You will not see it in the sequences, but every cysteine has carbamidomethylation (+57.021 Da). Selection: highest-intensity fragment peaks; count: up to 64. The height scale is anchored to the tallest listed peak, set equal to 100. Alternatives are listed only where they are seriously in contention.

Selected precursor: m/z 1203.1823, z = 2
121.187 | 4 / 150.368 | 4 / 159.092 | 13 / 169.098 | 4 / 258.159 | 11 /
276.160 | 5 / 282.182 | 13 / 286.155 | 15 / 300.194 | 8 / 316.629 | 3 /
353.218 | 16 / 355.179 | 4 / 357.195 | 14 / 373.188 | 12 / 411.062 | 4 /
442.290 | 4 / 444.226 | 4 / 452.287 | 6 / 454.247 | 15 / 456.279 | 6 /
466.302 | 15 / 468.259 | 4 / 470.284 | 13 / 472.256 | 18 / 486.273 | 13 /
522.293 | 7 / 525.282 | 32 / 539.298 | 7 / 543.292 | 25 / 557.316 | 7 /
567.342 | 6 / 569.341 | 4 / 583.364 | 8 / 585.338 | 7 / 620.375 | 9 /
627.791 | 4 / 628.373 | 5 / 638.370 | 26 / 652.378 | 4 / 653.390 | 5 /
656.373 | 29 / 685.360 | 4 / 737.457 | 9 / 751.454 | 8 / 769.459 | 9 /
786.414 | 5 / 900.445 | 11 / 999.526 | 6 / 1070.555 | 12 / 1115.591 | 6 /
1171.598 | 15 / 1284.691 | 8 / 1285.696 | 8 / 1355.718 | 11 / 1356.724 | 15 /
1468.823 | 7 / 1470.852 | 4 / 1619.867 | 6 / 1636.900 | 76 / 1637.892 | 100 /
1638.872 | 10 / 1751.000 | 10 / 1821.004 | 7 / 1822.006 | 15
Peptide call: ISVWVALPAIALTAVNTYFVEK
Assignment confidence: 99%
Mods: none | Chemical formula: C116H181N25O30 | Precursor mass error: +3.9 ppm | Cleavages seen: 16 of 21 | Protein's organism: Saccharomyces cerevisiae | Neutral mass: 2404.350 Da | Residues whose order the peaks leave open: I1-V3, P8-A9, F19-V20, E21-K22
Identified fragments:
121.187 | 4 <?> / 150.368 | 4 <?> / 159.092 | 13 <W immonium> / 169.098 | 4 <int. PA> / 258.159 | 11 <int. VW-CO> /
276.160 | 5 <y(2)> / 282.182 | 13 <b(3)-H2O> / 286.155 | 15 <int. VW> / 300.194 | 8 <b(3)> / 316.629 | 3 <?> /
353.218 | 16 <int. ALPA> / 355.179 | 4 <int. SVW-H2O> / 357.195 | 14 <int. WVA> / 373.188 | 12 <int. SVW> / 411.062 | 4 <?> /
442.290 | 4 <?> / 444.226 | 4 <?> / 452.287 | 6 <?> / 454.247 | 15 <?> / 456.279 | 6 <?> /
466.302 | 15 <int. PAIAL> / 468.259 | 4 <b(4)-H2O> / 470.284 | 13 <?> / 472.256 | 18 <int. SVWV> / 486.273 | 13 <b(4)> /
522.293 | 7 <y(4)> / 525.282 | 32 <?> / 539.298 | 7 <?> / 543.292 | 25 <?> / 557.316 | 7 <?> /
567.342 | 6 <?> / 569.341 | 4 <?> / 583.364 | 8 <?> / 585.338 | 7 <b(5)> / 620.375 | 9 <?> /
627.791 | 4 <?> / 628.373 | 5 <?> / 638.370 | 26 <b(6)-H2O> / 652.378 | 4 <?> / 653.390 | 5 <?> /
656.373 | 29 <b(6)> / 685.360 | 4 <y(5)> / 737.457 | 9 <?> / 751.454 | 8 <b(7)-H2O> / 769.459 | 9 <b(7)> /
786.414 | 5 <y(6)> / 900.445 | 11 <y(7)> / 999.526 | 6 <y(8)> / 1070.555 | 12 <y(9)> / 1115.591 | 6 <?> /
1171.598 | 15 <y(10)> / 1284.691 | 8 <y(11)> / 1285.696 | 8 <y(11) isotope> / 1355.718 | 11 <y(12)> / 1356.724 | 15 <y(12) isotope> /
1468.823 | 7 <y(13)> / 1470.852 | 4 <?> / 1619.867 | 6 <y(15)-NH3> / 1636.900 | 76 <y(15)> / 1637.892 | 100 <y(15) isotope> /
1638.872 | 10 <?> / 1751.000 | 10 <?> / 1821.004 | 7 <y(17)> / 1822.006 | 15 <y(17) isotope>

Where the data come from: The sample is from Saccharomyces cerevisiae. Enzymatic digestion was performed using trypsin. Instrument of acquisition: Orbitrap Exploris 480.